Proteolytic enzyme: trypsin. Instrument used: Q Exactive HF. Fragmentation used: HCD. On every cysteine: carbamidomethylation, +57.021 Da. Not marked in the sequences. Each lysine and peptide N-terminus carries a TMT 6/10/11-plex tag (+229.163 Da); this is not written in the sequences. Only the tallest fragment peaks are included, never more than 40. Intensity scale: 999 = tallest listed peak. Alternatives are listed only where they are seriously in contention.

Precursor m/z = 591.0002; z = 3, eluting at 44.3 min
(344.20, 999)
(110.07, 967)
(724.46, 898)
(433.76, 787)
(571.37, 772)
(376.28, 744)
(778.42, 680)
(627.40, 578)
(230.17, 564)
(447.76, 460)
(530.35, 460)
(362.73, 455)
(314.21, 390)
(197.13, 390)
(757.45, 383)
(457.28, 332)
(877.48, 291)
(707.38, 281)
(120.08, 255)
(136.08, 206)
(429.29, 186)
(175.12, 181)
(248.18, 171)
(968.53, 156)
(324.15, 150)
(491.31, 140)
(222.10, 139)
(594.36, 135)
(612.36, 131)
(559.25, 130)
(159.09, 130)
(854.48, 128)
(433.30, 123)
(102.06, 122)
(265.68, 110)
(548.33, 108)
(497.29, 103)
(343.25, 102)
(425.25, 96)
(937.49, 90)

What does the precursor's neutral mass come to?
Neutral mass: 1769.979 Da; formula: (m/z − 1.00728) × 3.

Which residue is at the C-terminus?
K (lysine).

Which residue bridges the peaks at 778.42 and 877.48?
The step is 99.06; valine (V) has residue mass 99.07 and matches it.

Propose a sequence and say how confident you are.
ILDWHVAN(+0.98)TDK
ID confidence: 95%

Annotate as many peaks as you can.
- 376.28: y1+
- 491.31: y2+
- 707.38: y4+
- 778.42: y5+
- 877.48: y6+
- 343.25: b1+
- 571.37: b3+
- 757.45: b4+
- 447.76: b5++
- 497.29: b6++
- 110.07: H immonium
- 159.09: W immonium
- 230.17: tag ion

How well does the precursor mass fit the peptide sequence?
Since the calculated m/z is 590.9979, the error works out to +3.9 ppm.

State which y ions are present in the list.
y1, y2, y4, y5 and y6.